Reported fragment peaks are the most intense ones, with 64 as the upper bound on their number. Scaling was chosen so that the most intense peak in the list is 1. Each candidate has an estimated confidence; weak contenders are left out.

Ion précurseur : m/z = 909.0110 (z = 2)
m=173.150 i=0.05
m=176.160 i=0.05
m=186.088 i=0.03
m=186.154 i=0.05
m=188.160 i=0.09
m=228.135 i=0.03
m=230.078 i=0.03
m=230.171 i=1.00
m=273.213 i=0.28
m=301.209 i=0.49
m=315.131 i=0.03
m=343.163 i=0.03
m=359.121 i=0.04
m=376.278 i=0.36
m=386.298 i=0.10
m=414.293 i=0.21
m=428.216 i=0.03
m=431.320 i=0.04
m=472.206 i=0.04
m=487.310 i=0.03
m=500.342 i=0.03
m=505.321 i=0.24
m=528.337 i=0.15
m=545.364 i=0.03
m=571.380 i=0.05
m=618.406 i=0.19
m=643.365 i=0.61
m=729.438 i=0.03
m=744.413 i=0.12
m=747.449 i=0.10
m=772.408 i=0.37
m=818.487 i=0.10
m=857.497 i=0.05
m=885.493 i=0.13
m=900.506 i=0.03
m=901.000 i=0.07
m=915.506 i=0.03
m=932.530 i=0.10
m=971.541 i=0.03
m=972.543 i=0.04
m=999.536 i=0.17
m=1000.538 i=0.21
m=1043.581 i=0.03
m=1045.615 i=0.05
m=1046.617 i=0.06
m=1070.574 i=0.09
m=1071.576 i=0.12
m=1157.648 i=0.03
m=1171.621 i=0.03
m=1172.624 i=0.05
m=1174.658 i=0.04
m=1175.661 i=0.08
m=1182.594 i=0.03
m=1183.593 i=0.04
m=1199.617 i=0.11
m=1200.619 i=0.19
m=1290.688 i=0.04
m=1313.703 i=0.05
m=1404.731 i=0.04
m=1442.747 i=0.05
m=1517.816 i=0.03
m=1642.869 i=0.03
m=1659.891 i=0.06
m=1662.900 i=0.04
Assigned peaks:
m/z 186.09: internal NA
m/z 228.14: internal LN
m/z 230.08: internal ND
m/z 230.17: cleaved tag
m/z 273.21: a1+
m/z 301.21: b1+
m/z 315.13: internal NAE
m/z 343.16: internal LND
m/z 359.12: internal NDE
m/z 376.28: y1+
m/z 386.30: a2+
m/z 414.29: b2+
m/z 428.22: internal ELNA
m/z 472.21: internal LNDE
m/z 487.31: y2-H2O+
m/z 500.34: a3+
m/z 505.32: y2+
m/z 528.34: b3+
m/z 618.41: y3+
m/z 643.37: b4+
m/z 729.44: y4-H2O+
m/z 744.41: a5+
m/z 747.45: y4+
m/z 772.41: b5+
m/z 818.49: y5+
m/z 857.50: a6+
m/z 885.49: b6+
m/z 900.51: p-NH3++
m/z 915.51: y6-NH3+
m/z 932.53: y6+
m/z 971.54: a7+
m/z 972.54: a7+ M+1
m/z 999.54: b7+
m/z 1000.54: b7+ M+1
m/z 1045.62: y7+
m/z 1046.62: y7+ M+1
m/z 1070.57: b8+
m/z 1071.58: b8+ M+1
m/z 1171.62: a9+
m/z 1174.66: y8+
m/z 1182.59: b9-NH3+
m/z 1183.59: b9-NH3+ M+1
m/z 1199.62: b9+
Leading candidate: (+229.16)-ALNDELNAEIEK(+229.16) (prob. 99%)
Modifications: a TMT 6/10/11-plex tag on the N-terminus and a TMT 6/10/11-plex tag on K12
Theoretical neutral mass: 1815.9984 Da
Bonds covered: 11 of 11
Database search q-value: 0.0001
Protein: ATP synthase subunit alpha (atpA, B8FZ36)

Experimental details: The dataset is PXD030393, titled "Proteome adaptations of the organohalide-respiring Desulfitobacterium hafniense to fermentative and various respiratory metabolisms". Species sampled: Desulfitobacterium hafniense DCB-2. Conditions of this sample: strain: DCB-2; material: cells; extract: OFF-Gel peptide fraction; fraction: 01. Peptides were generated by digestion with trypsin. Mass spectrometer: Orbitrap Fusion Lumos. Fragmentation method: HCD.